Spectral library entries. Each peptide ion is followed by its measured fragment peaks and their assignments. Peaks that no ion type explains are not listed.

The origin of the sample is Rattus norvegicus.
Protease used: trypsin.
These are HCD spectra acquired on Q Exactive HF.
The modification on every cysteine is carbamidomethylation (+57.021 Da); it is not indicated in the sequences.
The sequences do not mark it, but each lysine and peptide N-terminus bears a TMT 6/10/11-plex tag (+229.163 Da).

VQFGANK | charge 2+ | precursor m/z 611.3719
(230.170, 100) [tag ion];(329.239, 44) [b1];(457.298, 32) [b2];(376.276, 29) [y1];(301.244, 26) [a1];(893.508, 12) [y6];(618.383, 9) [y4];(603.370, 9) [p-NH3^2+ 13C];(765.454, 9) [y5];(602.863, 7) [p-NH3^2+]
(602.370, 5) [p-H2O^2+]
Match probability: 0.99

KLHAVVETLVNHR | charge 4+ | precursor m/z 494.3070
(175.119, 100) [y1];(454.809, 75) [b4^2+];(504.342, 67) [b5^2+];(110.072, 61) [immonium H];(525.290, 56) [y4];(230.171, 55) [tag ion];(426.220, 36) [y3];(659.919, 33) [b8-H2O^2+];(419.291, 30) [b3^2+];(618.399, 29) [b7^2+]
(553.877, 26) [b6^2+];(158.092, 19) [y1-NH3];(638.376, 17) [y5];(739.425, 17) [y6]
Match probability: 0.99

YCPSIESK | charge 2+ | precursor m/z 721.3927
(230.171, 100) [tag ion];(376.276, 49) [y1];(889.523, 25) [y6];(553.265, 20) [b2];(393.235, 19) [b1];(712.387, 12) [p-H2O^2+];(463.309, 11) [y2];(1049.545, 10) [y7]
Match probability: 0.98